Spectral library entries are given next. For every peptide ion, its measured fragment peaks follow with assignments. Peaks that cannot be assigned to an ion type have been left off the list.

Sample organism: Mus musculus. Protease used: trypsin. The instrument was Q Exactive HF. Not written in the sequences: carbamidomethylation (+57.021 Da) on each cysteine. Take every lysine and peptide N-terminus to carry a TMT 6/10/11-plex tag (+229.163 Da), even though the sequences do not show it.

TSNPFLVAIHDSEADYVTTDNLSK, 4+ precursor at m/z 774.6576
ion at 110.072, 0.28 (immonium H)
ion at 120.081, 0.19 (immonium F)
ion at 136.076, 0.52 (immonium Y)
ion at 230.170, 0.36 (whole tag)
ion at 253.093, 0.15 (int HD)
ion at 331.218, 0.06 (b1)
ion at 376.276, 0.39 (y1)
ion at 463.308, 1.00 (y2)
ion at 532.294, 0.37 (b3)
ion at 576.393, 0.19 (y3)
ion at 690.436, 0.14 (y4)
ion at 712.892, 0.13 (b11(2+))
ion at 756.406, 0.07 (b12(2+))
ion at 776.415, 0.23 (b5)
ion at 788.435, 0.06 (y5-17)
ion at 805.460, 0.11 (y5)
ion at 811.923, 0.06 (b13-18(2+))
ion at 820.930, 0.11 (b13(2+))
ion at 856.446, 0.08 (b14(2+))
ion at 889.498, 0.34 (b6)
ion at 906.515, 0.07 (y6)
ion at 913.961, 0.48 (b15(2+))
ion at 988.568, 0.27 (b7)
ion at 990.538, 0.06 (y7-17)
ion at 995.492, 0.07 (b16(2+))
ion at 1007.564, 0.06 (y7)
ion at 1059.605, 0.30 (b8)
ion at 1172.689, 0.22 (b9)
ID confidence: 99%

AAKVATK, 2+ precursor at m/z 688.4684
ion at 230.171, 1.00 (whole tag)
ion at 273.212, 0.06 (a1)
ion at 301.208, 0.10 (b1)
ion at 372.245, 0.11 (b2)
ion at 376.276, 0.23 (y1)
ion at 477.324, 0.15 (y2)
ion at 548.362, 0.14 (y3)
ion at 679.958, 0.05 (parent-17(2+))
ion at 800.577, 0.07 (a4)
ion at 828.574, 0.15 (b4)
ion at 899.609, 0.15 (b5)
ion at 1000.660, 0.07 (b6)
ID confidence: 95%